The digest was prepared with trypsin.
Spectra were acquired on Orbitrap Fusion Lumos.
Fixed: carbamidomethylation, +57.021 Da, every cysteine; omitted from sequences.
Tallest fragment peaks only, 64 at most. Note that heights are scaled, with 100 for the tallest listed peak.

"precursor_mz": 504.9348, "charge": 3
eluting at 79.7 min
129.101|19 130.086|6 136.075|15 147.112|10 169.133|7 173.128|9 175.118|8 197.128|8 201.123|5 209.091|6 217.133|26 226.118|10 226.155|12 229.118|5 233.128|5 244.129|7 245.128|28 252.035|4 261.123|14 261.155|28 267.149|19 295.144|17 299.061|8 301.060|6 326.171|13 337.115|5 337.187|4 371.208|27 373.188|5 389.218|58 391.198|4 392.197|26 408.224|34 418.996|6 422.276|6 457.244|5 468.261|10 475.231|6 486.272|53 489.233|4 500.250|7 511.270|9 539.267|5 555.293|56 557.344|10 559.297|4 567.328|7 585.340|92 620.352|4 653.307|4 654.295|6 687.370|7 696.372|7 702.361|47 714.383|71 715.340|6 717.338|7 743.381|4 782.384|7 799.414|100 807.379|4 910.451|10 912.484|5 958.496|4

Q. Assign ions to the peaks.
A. 147.112 y1, 261.155 y2, 408.224 y3, 555.293 y4, 702.361 y5, 799.414 y6, 226.155 b2, 389.218 b3, 486.272 b4, 585.340 b5, 714.383 b6, 958.496 b8, 129.101 y1-H2O, 130.086 y1-NH3, 244.129 y2-NH3, 391.198 y3-NH3, 782.384 y6-NH3, 910.451 y7-H2O, 371.208 b3-H2O, 468.261 b4-H2O, 567.328 b5-H2O, 696.372 b6-H2O, 557.344 a5, 169.133 internal PV-CO, 197.128 internal PV, 201.123 internal VE-CO, 217.133 internal PF-CO, 229.118 internal VE, 233.128 internal PY-CO, 245.128 internal PF, 261.123 internal PY, 267.149 internal FF-CO, 295.144 internal FF, 326.171 internal PVE, 392.197 internal PFF, 457.244 internal PYPV, 489.233 internal YPVE, 539.267 internal PFFF, 653.307 internal PFFFN, 136.075 immonium Y

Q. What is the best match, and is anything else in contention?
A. KPYPVEPFFFNK - secure

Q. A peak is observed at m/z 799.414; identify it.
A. At m/z 799.414 the ion is y6, which denotes the last 6 residues (PFFFNK), charge 1+.

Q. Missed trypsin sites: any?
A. No, none.

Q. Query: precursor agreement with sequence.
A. The m/z calculates to 504.9344, so the error is +0.8 ppm.